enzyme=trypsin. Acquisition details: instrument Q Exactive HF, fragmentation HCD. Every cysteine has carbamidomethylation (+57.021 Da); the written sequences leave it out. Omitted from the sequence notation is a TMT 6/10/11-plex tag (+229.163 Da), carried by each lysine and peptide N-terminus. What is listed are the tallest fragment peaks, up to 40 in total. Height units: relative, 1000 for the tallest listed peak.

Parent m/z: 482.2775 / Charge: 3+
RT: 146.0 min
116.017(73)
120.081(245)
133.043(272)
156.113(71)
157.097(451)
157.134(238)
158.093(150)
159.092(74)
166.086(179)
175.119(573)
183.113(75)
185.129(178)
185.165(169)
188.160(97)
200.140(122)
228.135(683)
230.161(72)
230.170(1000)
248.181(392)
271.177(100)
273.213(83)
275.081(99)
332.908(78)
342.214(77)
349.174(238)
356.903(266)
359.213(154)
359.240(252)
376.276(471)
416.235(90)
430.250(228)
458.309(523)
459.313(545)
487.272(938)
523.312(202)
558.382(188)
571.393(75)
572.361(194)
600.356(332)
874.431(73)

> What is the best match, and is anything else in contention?
EAGICNIVALR
Certainty: 0.99
Not ruled out: none close

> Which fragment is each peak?
133.04 → imm(C(cam))
158.09 → y1-NH3+
175.12 → y1+
230.17 → tag ion
271.18 → y2-NH3+
342.21 → y3-NH3+
359.21 → b1+
359.24 → y3+
430.25 → b2+
458.31 → y4+
487.27 → b3+
571.39 → y5+
572.36 → a4+
600.36 → b4+
874.43 → b6+